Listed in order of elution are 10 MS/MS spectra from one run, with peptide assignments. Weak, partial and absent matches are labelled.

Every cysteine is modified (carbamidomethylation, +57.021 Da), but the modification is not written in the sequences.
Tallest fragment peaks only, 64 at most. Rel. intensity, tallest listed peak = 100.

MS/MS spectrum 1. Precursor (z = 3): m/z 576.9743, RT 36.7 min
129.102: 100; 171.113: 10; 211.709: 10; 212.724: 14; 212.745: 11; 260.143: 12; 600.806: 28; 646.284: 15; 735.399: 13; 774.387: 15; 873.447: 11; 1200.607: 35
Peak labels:
646.284: y5
774.387: y6 +K
873.447: y7 +V
1200.607: y10 +PTE
600.806: y10^2
735.399: y13^2 +IGV
260.143: b2 +MK
171.113: int IG
Candidate sequences:
- MKIGVPTEVKNNENR | very likely, 90%
PTMs: none; Bonds covered: 5 of 14; Precursor neutral mass: 1727.901 Da; Order not fixed by the main ion series: M1-K2, I3-V5, P6-E8, N11-R15

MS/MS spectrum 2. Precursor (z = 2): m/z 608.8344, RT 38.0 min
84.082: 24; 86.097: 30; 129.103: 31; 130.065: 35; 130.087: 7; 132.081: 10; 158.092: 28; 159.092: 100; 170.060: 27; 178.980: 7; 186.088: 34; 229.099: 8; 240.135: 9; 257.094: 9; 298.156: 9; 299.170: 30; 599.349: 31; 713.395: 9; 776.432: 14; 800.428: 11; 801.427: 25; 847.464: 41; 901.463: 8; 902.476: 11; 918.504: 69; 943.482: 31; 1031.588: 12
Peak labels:
776.432: y8
847.464: y9 +A
918.504: y10 +A
1031.588: y11 +I
186.088: b2 +NA
299.170: b3 +I
158.092: a2
86.097: imm(L/I)
Candidate sequences:
- NAIAASTAVTAAR | very likely, 90%
PTMs: none; Bonds covered: 4 of 12; Precursor neutral mass: 1215.654 Da; Order not fixed by the main ion series: N1-A2, S6-R13

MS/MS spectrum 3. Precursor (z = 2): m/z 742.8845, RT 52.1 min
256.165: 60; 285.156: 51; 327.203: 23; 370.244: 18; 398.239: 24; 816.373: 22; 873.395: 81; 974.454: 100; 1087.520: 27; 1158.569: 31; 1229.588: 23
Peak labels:
816.373: y7
873.395: y8 +G
974.454: y9 +T
1087.520: y10 +L
1158.569: y11 +A
1229.588: y12 +A
256.165: b3 +AAI
327.203: b4 +A
398.239: b5 +A
370.244: a5
Candidate sequences:
- AAIAALTGPQDEAEK | very likely, 90%
PTMs: none; Bonds covered: 6 of 14; Precursor neutral mass: 1483.754 Da; Order not fixed by the main ion series: A1-I3, P9-K15

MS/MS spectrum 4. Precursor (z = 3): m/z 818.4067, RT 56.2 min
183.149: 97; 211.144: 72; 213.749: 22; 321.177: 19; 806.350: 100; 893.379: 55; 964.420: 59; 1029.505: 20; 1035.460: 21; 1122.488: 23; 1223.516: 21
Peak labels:
321.177: y3 +SSK
806.350: y8
893.379: y9 +S
964.420: y10 +A
1035.460: y11 +A
1122.488: y12 +S
183.149: int PL-28
211.144: int PL
Candidate sequences:
- SVPLPEKAPDPVTSAASPDSADSSK | very likely, 90%
PTMs: none; Bonds covered: 6 of 24; Precursor neutral mass: 2452.198 Da; Order not fixed by the main ion series: S1-T13, P18-D22, S23-K25

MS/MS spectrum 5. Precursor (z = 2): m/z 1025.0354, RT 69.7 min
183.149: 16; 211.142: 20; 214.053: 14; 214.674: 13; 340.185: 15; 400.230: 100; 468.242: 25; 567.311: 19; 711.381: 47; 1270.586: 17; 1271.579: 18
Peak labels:
400.230: y3 +PQR
711.381: y6 +PVD
1270.586: y12
183.149: int PI-28
211.142: int PI
340.185: int PIE
468.242: int PIEQ
567.311: int PIEQV
1271.579: y12 13C
Candidate sequences:
- LVPIEQVQDGTGTPVDPQR | toss-up, 60%
Precursor neutral mass: 2048.056 Da

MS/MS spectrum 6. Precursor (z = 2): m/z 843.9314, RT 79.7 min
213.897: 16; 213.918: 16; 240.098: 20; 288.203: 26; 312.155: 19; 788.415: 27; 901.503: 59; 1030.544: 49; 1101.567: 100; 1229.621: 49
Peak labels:
288.203: y2 +LR
788.415: y6
901.503: y7 +I
1030.544: y8 +E
1101.567: y9 +A
1229.621: y10 +Q
312.155: b3-18
Candidate sequences:
- ISEQQAEIEELELR | very likely, 90%
PTMs: none; Bonds covered: 6 of 13; Precursor neutral mass: 1685.848 Da; Order not fixed by the main ion series: I1-Q4, E9-E12, L13-R14

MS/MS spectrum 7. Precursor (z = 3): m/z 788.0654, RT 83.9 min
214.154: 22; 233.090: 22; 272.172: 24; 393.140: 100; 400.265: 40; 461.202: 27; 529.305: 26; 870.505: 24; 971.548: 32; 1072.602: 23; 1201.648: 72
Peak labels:
272.172: y2 +PR
400.265: y3 +K
529.305: y4 +E
870.505: y7 +ELV
971.548: y8 +T
1072.602: y9 +T
1201.648: y10 +E
393.140: b3 +YND
Candidate sequences:
- YNDIQIGDEIETTELVEKPR | very likely, 90%
PTMs: none; Bonds covered: 8 of 19; Precursor neutral mass: 2361.174 Da; Order not fixed by the main ion series: Y1-D3, I4-I10, E14-V16, P19-R20

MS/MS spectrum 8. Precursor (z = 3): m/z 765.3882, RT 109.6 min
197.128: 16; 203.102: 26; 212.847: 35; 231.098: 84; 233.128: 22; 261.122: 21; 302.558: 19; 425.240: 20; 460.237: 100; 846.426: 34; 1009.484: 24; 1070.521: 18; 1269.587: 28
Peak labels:
460.237: y4
846.426: y8
1009.484: y9 +Y
1269.587: y11 +PY
231.098: b2 +TE
203.102: a2
197.128: int VP
233.128: int PY-28
261.122: int PY
425.240: int EVPV
Candidate sequences:
- TEVPVLDGTLPYYSDLAPSEK | very likely, 90%
PTMs: none; Bonds covered: 5 of 20; Precursor neutral mass: 2293.143 Da; Order not fixed by the main ion series: T1-E2, V3-L10, P11-Y12, S14-A17, P18-K21

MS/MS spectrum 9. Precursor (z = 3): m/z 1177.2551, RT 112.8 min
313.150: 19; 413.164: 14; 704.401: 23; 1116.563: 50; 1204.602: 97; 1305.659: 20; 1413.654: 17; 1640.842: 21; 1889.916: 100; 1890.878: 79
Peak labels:
1204.602: y10
1305.659: y11 +T
1889.916: y17
704.401: b6
1116.563: b10
1640.842: b15
313.150: int PSQ
Candidate sequences:
- YLGEKLPEADPSQLVPETEGATPSQEAWFALR | toss-up, 60%
Precursor neutral mass: 3528.743 Da

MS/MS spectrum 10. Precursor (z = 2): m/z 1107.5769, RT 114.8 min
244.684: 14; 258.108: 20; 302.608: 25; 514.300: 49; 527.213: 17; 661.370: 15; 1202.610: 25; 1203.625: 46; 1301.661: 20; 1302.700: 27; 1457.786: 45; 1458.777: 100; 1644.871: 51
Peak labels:
514.300: y4
661.370: y5 +F
1202.610: y11
1301.661: y12 +V
1457.786: y14 +GV
258.108: b3 +EAG
Candidate sequences:
- EAGEALSVGVVGNAAEVFPELR | very likely, 90%
PTMs: none; Bonds covered: 6 of 21; Precursor neutral mass: 2213.139 Da; Order not fixed by the main ion series: E1-G3, E4-V8, G9-V10, G12-V17, P19-R22

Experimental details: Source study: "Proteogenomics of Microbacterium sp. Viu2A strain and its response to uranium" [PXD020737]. The sample material stems from Microbacterium sp. Recorded for this sample: strain: Viu2A. Proteolysis: trypsin. Data were collected on Q Exactive HF.